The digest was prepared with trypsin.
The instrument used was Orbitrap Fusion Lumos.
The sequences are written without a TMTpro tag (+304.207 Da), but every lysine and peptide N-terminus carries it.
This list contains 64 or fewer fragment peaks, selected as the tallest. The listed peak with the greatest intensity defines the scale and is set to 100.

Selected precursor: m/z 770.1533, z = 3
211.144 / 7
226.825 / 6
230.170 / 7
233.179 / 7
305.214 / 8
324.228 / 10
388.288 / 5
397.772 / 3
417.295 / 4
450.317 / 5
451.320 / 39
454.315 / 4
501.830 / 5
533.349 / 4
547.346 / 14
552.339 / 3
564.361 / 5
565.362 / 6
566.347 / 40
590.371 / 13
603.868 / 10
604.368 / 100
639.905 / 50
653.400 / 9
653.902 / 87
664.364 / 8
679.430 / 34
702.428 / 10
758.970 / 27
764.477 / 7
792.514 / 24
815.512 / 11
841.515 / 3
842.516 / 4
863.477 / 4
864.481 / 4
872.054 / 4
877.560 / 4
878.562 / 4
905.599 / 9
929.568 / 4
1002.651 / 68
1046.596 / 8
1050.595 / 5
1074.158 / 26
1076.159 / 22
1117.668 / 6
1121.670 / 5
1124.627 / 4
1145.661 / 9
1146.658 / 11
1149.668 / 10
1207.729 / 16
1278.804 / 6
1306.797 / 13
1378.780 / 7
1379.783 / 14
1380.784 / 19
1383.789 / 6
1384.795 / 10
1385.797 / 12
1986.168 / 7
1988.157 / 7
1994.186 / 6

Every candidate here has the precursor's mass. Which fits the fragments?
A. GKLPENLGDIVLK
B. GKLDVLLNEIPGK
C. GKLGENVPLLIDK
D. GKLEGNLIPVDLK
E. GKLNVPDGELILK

Answer: C, GKLGENVPLLIDK.

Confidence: 0.99
Fragment ions: b6++ (604.37) | b7++ (653.90) | y6+ (1002.65) | y2+ (566.35) | y1+ (451.32) | y3+ (679.43) | b9++ (758.97) | y4+ (792.51) | b6+ (1207.73) | b5++ (547.35) | b7+ (1306.80) | y10-NH3+ 13C (1385.80) | b10++ (815.51) | b8++ (702.43) | y10-NH3+ (1384.80) | PLL internal (324.23) | y5+ (905.60) | tag ion (305.21) | PL internal (211.14) | prec-NH3+++ (764.48) | a7+ (1278.80) | y6++ (501.83) | b3++ (454.32) | b12++ (929.57) | b11++ (872.05) | b2++ (397.77) | PLLID internal (552.34)